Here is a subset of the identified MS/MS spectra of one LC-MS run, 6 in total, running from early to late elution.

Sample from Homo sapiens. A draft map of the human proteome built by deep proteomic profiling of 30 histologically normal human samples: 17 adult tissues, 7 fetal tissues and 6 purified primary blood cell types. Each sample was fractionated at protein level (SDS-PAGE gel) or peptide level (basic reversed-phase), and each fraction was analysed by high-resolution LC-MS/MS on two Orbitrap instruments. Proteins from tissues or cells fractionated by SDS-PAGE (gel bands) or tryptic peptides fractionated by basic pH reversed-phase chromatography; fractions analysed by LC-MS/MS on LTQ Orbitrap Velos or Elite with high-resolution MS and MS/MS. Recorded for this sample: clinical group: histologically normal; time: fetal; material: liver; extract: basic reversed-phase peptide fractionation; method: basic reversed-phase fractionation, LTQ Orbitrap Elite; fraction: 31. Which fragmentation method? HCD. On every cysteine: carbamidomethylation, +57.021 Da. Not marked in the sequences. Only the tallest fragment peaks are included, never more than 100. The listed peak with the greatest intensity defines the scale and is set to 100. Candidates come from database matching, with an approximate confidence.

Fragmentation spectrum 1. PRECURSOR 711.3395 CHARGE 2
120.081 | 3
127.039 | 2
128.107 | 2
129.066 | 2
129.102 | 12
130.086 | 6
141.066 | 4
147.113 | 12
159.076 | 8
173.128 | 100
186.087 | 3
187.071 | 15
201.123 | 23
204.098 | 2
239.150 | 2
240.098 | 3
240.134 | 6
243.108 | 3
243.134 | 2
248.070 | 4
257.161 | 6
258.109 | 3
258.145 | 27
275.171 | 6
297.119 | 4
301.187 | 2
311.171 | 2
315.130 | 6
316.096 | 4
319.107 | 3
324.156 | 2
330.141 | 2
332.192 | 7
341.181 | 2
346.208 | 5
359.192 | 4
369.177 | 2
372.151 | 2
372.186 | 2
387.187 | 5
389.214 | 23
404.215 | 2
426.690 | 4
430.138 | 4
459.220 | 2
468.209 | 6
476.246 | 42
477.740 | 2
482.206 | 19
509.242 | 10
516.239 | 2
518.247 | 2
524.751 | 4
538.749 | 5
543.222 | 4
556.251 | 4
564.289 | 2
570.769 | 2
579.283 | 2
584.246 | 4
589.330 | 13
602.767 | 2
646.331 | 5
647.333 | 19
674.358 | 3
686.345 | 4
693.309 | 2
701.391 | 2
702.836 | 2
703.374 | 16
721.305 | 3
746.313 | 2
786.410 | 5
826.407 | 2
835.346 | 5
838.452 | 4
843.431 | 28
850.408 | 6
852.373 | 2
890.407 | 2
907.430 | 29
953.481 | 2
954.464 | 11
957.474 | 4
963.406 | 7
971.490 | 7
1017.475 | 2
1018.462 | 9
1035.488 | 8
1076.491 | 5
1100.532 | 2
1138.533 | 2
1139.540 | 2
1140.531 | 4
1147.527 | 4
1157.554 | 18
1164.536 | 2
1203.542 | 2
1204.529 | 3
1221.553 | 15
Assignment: SIGEQGM[Oxidation]NLSGGQK
Assignment confidence: 0.99
Precursor error: +2.0 ppm | Matched intensity: 73%
Explained peaks:
y_1-H2O	129.102
y_1-NH3	130.086
y_1	147.113
internal GE-CO	159.076
a_2	173.128
internal QG	186.087
internal GE	187.071
b_2	201.123
internal EQ-H2O	240.098
b_3-H2O	240.134
internal GGQ	243.108
y_2-H2O	257.161
internal EQ	258.109
b_3	258.145
y_2	275.171
internal GEQ-H2O	297.119
internal GEQ	315.130
internal GM[Oxidation]N	319.107
internal SGGQ	330.141
y_3	332.192
a_4	359.192
b_4-H2O	369.177
internal GEQG	372.151
y_4-NH3	372.186
b_4	387.187
y_4	389.214
y_5-NH3	459.220
y_5	476.246
y_10-H2O(2+)	509.242
y_10(2+)	518.247
y_6	589.330
y_12-NH3(2+)	602.767
y_7-NH3	686.345
y_7	703.374
y_8-CH4SO	786.410
y_9-CH4SO	843.431
y_8	850.408
y_9-NH3	890.407
y_9	907.430
y_10-CH4SO	971.490
y_10-H2O	1017.475
y_10-NH3	1018.462
y_10	1035.488
y_11-CH4SO	1100.532
y_12-CH4SO	1157.554
y_11	1164.536
y_12-H2O	1203.542
y_12-NH3	1204.529
y_12	1221.553

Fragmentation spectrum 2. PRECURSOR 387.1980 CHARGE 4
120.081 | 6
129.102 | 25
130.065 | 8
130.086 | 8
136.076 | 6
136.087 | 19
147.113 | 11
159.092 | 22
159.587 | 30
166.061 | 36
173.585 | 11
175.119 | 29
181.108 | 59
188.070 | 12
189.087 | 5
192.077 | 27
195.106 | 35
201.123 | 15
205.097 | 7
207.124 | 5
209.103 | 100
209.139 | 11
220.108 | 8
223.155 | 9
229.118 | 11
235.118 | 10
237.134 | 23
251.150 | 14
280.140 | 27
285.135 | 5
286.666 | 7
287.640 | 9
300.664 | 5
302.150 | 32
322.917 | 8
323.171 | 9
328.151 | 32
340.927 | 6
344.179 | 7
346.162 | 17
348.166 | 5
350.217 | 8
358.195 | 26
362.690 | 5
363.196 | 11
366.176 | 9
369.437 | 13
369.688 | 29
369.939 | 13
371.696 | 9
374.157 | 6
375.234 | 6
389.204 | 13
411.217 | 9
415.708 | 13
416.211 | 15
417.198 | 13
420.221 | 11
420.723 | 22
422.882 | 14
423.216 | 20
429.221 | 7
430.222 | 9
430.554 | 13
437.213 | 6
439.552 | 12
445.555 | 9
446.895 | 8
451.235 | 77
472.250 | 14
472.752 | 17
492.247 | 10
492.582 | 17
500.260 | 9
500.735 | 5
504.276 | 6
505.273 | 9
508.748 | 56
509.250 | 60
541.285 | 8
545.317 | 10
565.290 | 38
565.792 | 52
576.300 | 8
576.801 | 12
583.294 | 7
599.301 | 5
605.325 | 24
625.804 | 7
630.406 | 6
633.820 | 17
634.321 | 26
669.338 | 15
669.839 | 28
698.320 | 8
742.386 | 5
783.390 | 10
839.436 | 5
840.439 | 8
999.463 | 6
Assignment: AHAHLDTGRREPW
Assignment confidence: 0.99
Precursor error: +2.1 ppm | Matched intensity: 44%
Explained peaks:
immonium W	159.092
a_2	181.108
y_1	205.097
b_2	209.103
b_3	280.140
y_2	302.150
internal HAH	346.162
y_5-H2O(2+)	363.196
internal HLD	366.176
y_12(4+)	369.437
a_4	389.204
b_4	417.198
y_10(3+)	422.882
y_10(3+) iso1	423.216
internal AHLD	437.213
y_7(2+)	451.235
y_12(3+)	492.247
y_8(2+)	508.748
y_8(2+) iso1	509.250
y_9(2+)	565.290
y_9(2+) iso1	565.792
y_10(2+)	633.820
y_10(2+) iso1	634.321
y_11(2+)	669.338
y_6-NH3	783.390
y_8-NH3	999.463

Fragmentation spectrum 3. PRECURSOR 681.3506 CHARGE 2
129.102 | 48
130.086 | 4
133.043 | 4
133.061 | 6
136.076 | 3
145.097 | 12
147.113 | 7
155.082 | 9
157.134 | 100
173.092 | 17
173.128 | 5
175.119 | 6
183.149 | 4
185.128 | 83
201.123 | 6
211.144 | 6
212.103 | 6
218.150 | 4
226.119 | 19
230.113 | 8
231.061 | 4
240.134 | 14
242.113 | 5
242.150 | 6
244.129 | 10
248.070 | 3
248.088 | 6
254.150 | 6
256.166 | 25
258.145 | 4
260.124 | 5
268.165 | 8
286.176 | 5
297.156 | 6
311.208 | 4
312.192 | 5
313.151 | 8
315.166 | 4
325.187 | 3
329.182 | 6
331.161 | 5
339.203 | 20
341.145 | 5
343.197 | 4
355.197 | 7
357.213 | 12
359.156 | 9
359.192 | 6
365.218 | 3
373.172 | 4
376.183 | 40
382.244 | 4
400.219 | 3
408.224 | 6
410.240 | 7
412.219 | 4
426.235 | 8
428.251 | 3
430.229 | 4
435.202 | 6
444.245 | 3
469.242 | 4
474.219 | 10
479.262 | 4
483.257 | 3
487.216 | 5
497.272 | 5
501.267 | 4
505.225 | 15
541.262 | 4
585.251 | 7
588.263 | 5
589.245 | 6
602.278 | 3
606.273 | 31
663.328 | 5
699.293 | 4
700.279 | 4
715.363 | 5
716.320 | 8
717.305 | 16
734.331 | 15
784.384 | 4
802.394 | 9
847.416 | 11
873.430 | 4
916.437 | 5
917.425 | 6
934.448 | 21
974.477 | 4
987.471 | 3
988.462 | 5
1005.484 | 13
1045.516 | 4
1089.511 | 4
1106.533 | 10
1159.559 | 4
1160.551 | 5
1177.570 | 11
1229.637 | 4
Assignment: ALATASLQTEKDN
Assignment confidence: 0.99
Precursor error: +2.4 ppm | Matched intensity: 72%
Explained peaks:
y_1	133.061
internal AT-CO	145.097
internal AT-H2O	155.082
a_2	157.134
internal AT	173.092
internal SL-CO	173.128
b_2	185.128
internal SL	201.123
internal QT-H2O	212.103
internal QT	230.113
y_2-NH3	231.061
internal EK-H2O	240.134
internal TAS-H2O	242.113
internal LQ	242.150
internal KD	244.129
y_2	248.088
b_3	256.166
internal EK	258.145
internal TAS	260.124
internal LAT-H2O	268.165
internal LAT	286.176
internal LQT-H2O	325.187
internal SLQ	329.182
internal ATAS	331.161
b_4-H2O	339.203
internal LQT	343.197
b_4	357.213
y_3-NH3	359.156
internal TEK	359.192
internal EKD	373.172
y_3	376.183
internal ASLQ	400.219
b_5-H2O	410.240
b_5	428.251
internal SLQT	430.229
internal TEKD	474.219
y_4-H2O	487.216
b_6-H2O	497.272
y_4	505.225
y_5-H2O	588.263
y_5-NH3	589.245
y_5	606.273
y_6-H2O	716.320
y_6-NH3	717.305
y_6	734.331
y_7	847.416
y_8-H2O	916.437
y_8-NH3	917.425
y_8	934.448
y_9-H2O	987.471
y_9-NH3	988.462
y_9	1005.484
y_10-NH3	1089.511
y_10	1106.533
y_11-H2O	1159.559
y_11-NH3	1160.551
y_11	1177.570
b_12	1229.637

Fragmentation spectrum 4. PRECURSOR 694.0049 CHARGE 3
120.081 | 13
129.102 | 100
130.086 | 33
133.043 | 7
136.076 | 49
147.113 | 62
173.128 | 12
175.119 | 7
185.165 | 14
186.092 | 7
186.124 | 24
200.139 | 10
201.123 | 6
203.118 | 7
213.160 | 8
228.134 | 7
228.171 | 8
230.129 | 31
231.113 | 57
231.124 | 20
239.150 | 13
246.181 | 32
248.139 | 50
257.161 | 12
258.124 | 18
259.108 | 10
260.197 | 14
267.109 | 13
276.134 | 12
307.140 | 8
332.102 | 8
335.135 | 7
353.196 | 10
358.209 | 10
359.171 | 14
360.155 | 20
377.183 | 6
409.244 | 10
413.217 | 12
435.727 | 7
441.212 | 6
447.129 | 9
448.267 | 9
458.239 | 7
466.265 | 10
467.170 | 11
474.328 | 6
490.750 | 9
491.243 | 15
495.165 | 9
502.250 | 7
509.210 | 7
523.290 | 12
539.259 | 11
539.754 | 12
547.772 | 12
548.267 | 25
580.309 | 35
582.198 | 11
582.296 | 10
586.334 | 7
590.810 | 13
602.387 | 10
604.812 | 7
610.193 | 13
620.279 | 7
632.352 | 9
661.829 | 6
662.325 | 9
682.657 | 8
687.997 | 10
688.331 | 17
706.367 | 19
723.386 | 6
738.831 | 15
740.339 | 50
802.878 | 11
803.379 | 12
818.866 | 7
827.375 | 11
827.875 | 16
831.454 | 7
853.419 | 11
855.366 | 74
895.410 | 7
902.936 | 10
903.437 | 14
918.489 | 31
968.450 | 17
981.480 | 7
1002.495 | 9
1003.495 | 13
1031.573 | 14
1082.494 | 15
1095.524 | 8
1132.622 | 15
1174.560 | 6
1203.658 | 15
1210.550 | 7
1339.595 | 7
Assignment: QFTVKHEQNIDCGGGYVK
Assignment confidence: 0.99
Precursor error: +4.1 ppm | Matched intensity: 64%
Explained peaks:
immonium F	120.081
y_1-H2O	129.102
y_1-NH3	130.086
immonium C(cam)	133.043
immonium Y	136.076
y_1	147.113
internal TV-CO	173.128
internal NI-CO	200.139
internal TV	201.123
internal NI	228.134
y_2-H2O	228.171
y_2	246.181
a_2	248.139
b_2-H2O	258.124
b_2-NH3	259.108
internal HE	267.109
b_2	276.134
internal CGGG	332.102
internal GGGY	335.135
b_3-H2O	359.171
b_3-NH3	360.155
b_3	377.183
y_3	409.244
b_7(2+)	435.727
b_4-H2O	458.239
y_4	466.265
b_8-H2O(2+)	490.750
b_8-NH3(2+)	491.243
internal HEQN	509.210
y_5	523.290
b_9-H2O(2+)	547.772
b_9-NH3(2+)	548.267
y_6	580.309
b_5-H2O	586.334
b_10-NH3(2+)	604.812
b_11-H2O(2+)	661.829
b_11-NH3(2+)	662.325
p-H2O(3+)	687.997
p-NH3(3+)	688.331
y_13(2+)	738.831
y_7	740.339
y_14(2+)	802.878
y_14(2+) iso1	803.379
b_15-H2O(2+)	827.375
b_15-NH3(2+)	827.875
b_7-NH3	853.419
y_8	855.366
y_16(2+)	902.936
y_16(2+) iso1	903.437
y_9	968.450
b_8-NH3	981.480
y_10	1082.494
b_9-NH3	1095.524
y_11	1210.550
y_12	1339.595

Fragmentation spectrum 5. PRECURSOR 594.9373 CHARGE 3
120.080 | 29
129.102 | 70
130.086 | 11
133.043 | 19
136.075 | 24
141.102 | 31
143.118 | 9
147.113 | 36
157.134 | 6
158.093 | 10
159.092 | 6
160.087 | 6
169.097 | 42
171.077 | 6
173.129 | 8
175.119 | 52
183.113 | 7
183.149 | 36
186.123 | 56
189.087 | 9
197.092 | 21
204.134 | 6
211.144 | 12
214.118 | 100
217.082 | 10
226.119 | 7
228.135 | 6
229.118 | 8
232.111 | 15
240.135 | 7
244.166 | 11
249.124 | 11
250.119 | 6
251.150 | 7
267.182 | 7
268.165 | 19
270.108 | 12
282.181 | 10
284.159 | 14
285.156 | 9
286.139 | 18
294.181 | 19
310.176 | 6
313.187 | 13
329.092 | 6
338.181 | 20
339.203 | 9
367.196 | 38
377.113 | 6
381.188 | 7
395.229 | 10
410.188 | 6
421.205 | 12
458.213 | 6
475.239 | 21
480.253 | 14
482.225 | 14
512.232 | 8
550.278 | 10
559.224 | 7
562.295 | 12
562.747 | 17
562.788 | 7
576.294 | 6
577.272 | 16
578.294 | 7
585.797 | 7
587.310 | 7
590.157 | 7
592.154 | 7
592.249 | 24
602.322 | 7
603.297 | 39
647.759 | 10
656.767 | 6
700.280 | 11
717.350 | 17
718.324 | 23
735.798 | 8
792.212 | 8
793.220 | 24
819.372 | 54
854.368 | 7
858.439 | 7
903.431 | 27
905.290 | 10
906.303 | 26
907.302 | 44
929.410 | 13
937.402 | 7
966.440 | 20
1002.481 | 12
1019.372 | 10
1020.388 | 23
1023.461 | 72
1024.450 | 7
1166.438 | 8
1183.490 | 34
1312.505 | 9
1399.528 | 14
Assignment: VNVASECGFTDQHYR
Assignment confidence: 0.99
Precursor error: +6.1 ppm | Matched intensity: 45%
Explained peaks:
immonium F	120.080
immonium C(cam)	133.043
immonium Y	136.075
y_1-NH3	158.093
y_1	175.119
a_2	186.123
internal SE-CO	189.087
b_2-NH3	197.092
b_2	214.118
internal SE	217.082
internal FT	249.124
internal NVA	285.156
b_3	313.187
y_2	338.181
b_4-NH3	367.196
internal SEC	377.113
y_6(2+)	410.188
y_3-NH3	458.213
y_3	475.239
y_8(2+)	512.232
y_9(2+)	592.249
y_4	603.297
y_10-H2O(2+)	647.759
y_10(2+)	656.767
y_11(2+)	700.280
y_5	718.324
y_12(2+)	735.798
y_6	819.372
y_7	966.440
y_8	1023.461
y_9	1183.490

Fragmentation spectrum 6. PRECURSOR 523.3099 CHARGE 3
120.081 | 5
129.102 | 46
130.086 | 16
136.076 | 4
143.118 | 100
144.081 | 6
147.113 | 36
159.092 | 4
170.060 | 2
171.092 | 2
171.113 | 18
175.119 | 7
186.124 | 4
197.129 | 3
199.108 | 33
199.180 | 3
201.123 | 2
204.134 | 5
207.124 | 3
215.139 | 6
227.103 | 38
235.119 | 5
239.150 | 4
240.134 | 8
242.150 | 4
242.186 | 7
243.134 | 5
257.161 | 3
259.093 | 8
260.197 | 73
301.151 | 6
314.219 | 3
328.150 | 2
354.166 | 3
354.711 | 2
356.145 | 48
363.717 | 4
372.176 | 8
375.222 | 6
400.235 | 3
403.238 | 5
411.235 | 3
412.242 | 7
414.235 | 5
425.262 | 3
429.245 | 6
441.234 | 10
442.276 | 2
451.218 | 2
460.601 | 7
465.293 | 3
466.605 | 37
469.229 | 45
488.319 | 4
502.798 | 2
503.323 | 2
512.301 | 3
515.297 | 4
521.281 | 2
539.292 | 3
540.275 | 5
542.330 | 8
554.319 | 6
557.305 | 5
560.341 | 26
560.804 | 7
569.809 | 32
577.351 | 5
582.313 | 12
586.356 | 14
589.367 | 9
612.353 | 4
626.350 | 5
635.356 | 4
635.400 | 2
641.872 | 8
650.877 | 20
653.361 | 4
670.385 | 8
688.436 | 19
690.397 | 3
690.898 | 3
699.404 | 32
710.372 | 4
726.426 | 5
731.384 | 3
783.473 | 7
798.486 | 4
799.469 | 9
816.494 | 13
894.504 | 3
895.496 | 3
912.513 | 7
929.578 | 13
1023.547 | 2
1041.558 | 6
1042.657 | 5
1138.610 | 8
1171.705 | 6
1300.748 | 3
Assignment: GLPEELIQKGKDIK
Assignment confidence: 0.99
Precursor error: +6.2 ppm | Matched intensity: 75%
Explained peaks:
y_1-H2O	129.102
y_1-NH3	130.086
a_2	143.118
y_1	147.113
b_2	171.113
internal KG	186.124
internal PE-CO	199.108
internal EL-CO	215.139
internal PE	227.103
internal IQ	242.150
y_2-H2O	242.186
internal EL	243.134
internal QK	257.161
internal EE	259.093
y_2	260.197
internal GKD	301.151
internal KGK	314.219
internal EEL-H2O	354.166
internal PEE	356.145
internal EEL	372.176
y_3	375.222
y_7-NH3(2+)	400.235
internal GKDI	414.235
internal KGKD	429.245
internal QKGK	442.276
y_8(2+)	465.293
y_12(3+)	466.605
internal LPEE	469.229
y_4	503.323
y_5-H2O	542.330
y_5	560.341
y_10-H2O(2+)	577.351
internal PEELI	582.313
y_10(2+)	586.356
y_11-H2O(2+)	641.872
y_11(2+)	650.877
y_6	688.436
y_12-H2O(2+)	690.397
y_12-H2O(2+) iso1	690.898
y_12(2+)	699.404
internal PEELIQ	710.372
y_7-H2O	798.486
y_7-NH3	799.469
y_7	816.494
y_8	929.578
y_9	1042.657
y_10	1171.705
y_11	1300.748